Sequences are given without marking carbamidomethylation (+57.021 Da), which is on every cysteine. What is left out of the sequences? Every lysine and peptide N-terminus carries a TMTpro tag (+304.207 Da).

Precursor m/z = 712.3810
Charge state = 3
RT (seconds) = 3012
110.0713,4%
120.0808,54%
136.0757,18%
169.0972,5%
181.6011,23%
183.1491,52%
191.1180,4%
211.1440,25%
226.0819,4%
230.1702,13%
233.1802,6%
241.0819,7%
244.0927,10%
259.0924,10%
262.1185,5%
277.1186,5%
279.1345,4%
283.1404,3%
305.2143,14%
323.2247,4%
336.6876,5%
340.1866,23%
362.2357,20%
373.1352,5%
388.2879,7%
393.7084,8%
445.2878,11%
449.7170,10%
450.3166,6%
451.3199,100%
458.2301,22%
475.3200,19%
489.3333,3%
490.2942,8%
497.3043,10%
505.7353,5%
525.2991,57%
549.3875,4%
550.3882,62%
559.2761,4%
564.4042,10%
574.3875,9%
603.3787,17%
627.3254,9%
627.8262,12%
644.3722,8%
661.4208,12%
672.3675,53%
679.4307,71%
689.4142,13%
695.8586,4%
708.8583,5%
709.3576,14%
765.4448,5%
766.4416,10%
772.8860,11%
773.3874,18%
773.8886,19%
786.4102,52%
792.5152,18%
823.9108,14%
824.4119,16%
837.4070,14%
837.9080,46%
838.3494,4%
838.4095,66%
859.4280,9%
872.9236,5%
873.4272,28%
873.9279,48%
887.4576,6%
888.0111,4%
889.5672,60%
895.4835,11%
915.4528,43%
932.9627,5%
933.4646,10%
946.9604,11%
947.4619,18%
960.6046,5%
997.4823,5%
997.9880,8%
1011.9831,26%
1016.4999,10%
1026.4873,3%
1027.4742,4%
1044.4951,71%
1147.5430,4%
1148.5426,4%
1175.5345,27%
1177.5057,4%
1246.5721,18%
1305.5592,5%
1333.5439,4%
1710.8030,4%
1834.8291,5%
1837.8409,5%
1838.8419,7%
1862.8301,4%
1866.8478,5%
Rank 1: GYFNEEMAPIEVK
Reliability: very high
Modified residues: only the fixed ones; Elemental formula: C85[13C]14H153N17[15N]4O28S; Calculated monoisotopic mass: 2134.1266 Da; Mass error: -2.5 ppm; Explained intensity: 57%; Cleavages seen: 12 of 12; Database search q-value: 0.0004; Protein's organism: Mus musculus
Peak labels:
120.0808	immonium F
136.0757	immonium Y
169.0972	internal-AP
183.1491	internal-PI-CO
211.1440	internal-PI
226.0819	internal-NE-H2O
241.0819	internal-EE-H2O
244.0927	internal-NE
259.0924	internal-EE
262.1185	internal-FN
305.2143	tag ion
340.1866	internal-PIE
362.2357	b1+
373.1352	internal-NEE
445.2878	y5++
451.3199	y1+
497.3043	a2+
525.2991	b2+
550.3882	y2+
644.3722	a3+
661.4208	y3-H2O+
672.3675	b3+
679.4307	y3+
786.4102	b4+
792.5152	y4+
887.4576	y12++
889.5672	y5+
915.4528	b5+
960.6046	y6+
1016.4999	a6+
1026.4873	b6-H2O+
1027.4742	b6-NH3+
1044.4951	b6+
1147.5430	a7+
1148.5426	a7+ 13C
1175.5345	b7+
1246.5721	b8+

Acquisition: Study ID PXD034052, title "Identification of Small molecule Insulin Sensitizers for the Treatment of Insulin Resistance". The sample originates from Mus musculus. Sample conditions: multiplex: pooled TMTpro-16plex channels of mixed experimental conditions. Digest: trypsin. The instrument was Orbitrap Eclipse, and the fragmentation method was HCD.